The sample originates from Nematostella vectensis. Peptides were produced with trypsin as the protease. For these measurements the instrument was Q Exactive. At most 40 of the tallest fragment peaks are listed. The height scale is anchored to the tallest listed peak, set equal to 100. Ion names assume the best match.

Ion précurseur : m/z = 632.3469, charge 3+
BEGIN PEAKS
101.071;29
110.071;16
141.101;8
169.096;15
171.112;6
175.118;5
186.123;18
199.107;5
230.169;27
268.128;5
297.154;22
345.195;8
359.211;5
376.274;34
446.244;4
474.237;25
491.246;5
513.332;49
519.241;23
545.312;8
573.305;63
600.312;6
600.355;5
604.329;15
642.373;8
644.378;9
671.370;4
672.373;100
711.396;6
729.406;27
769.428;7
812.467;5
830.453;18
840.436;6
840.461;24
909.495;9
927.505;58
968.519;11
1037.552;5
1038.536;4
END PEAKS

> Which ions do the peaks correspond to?
* 101.071 = imm. Q
* 110.071 = imm. H
* 141.101 = int. PA-28
* 169.096 = int. PA
* 171.112 = int. PT-28
* 199.107 = int. PT
* 230.169 = cleaved tag
* 297.154 = int. PAQ
* 345.195 = b(1)
* 376.274 = y(1)
* 446.244 = a(2)
* 474.237 = b(2)
* 513.332 = y(2)
* 545.312 = a(3)
* 573.305 = b(3)
* 642.373 = y(3)
* 644.378 = a(4)
* 672.373 = b(4)
* 711.396 = y(11)^2+
* 729.406 = y(4)
* 769.428 = b(5)
* 812.467 = a(6)
* 830.453 = y(5)
* 840.461 = b(6)
* 909.495 = y(6)-18
* 927.505 = y(6)
* 968.519 = b(7)
* 1037.552 = y(7)-18
* 1038.536 = y(7)-17

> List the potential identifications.
#1 [TMT6plex]-DEVVPAQPTSEHK[TMT6plex] (confident)

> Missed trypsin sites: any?
There are none.

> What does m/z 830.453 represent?
The m/z 830.453 peak is y(5), meaning the last 5 residues (TSEHK), charge 1+.

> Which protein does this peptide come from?
40S ribosomal protein S3 (NEMVEDRAFT_v1g158071, A7RFX1), residues 215 to 227.

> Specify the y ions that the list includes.
y1, y2, y3, y4, y5, y6 and y11.